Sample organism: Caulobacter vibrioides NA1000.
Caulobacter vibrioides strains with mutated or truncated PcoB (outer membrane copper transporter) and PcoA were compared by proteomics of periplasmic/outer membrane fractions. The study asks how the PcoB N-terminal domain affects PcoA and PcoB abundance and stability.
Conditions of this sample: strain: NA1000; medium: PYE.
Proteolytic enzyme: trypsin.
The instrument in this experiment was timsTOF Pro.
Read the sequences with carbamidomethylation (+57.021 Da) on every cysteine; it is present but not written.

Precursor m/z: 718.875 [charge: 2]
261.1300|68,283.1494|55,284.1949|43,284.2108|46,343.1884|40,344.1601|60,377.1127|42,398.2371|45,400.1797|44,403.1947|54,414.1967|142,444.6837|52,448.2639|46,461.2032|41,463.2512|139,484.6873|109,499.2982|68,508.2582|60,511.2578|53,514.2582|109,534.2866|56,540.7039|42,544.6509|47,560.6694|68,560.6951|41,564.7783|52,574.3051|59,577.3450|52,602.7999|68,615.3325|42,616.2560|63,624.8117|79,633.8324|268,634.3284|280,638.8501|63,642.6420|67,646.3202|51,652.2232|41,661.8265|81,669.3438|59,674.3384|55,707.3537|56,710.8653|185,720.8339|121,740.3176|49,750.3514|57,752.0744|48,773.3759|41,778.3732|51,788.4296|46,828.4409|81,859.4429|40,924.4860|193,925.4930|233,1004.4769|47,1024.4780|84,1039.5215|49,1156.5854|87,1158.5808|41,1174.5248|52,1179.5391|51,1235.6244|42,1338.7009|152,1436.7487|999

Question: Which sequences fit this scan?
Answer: VALNDPYFVDRK [firm, 99%]

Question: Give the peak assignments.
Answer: prec (1436.7487), y10^2 iso1 (634.3284), y10^2 (633.8324), y7 (924.4860), y10-H2O^2 (624.8117), y4-H2O (499.2982), y11^2 (669.3438), y8-H2O^2 (511.2578), y8 (1039.5215), b4 (398.2371), b3 (284.1949), b7 (773.3759)

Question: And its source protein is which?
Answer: Citrate synthase (CCNA_01983, A0A0H3C985), residues 344 to 355.

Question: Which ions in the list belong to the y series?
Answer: y7, y8, y10 and y11.

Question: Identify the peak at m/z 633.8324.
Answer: mz=633.8324; ion=y10^2; description=the last 10 residues (LNDPYFVDRK), charge 2+

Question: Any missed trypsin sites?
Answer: 1, C-terminal to R11.